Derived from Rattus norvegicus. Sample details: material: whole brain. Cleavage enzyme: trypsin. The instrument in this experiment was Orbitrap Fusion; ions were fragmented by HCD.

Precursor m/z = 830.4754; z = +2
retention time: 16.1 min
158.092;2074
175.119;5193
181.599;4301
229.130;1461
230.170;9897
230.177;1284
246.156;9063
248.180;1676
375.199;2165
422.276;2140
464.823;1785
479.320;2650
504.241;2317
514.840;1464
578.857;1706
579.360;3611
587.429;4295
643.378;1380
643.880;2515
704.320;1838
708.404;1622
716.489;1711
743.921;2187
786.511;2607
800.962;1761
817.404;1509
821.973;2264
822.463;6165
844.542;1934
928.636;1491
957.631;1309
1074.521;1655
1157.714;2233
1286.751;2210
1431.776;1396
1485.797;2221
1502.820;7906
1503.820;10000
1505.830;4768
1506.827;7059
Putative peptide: (tmt)-K(tmt)QQLAEEEAR [high]
Formula: C65[13C]8H124N18[15N]2O23
Theoretical neutral mass: 1658.9357 Da
Error: +0.3 ppm
Backbone bonds with an ion: 7 of 9
Observed mass: 1658.936 Da
Assigned peaks: 158.092 = y1-NH3+, 175.119 = y1+, 229.130 = y2-NH3+, 230.170 = tag ion, 246.156 = y2+, 375.199 = y3+, 504.241 = y4+, 578.857 = b6++, 587.429 = b1+, 643.378 = b7++, 704.320 = y6+, 817.404 = y7+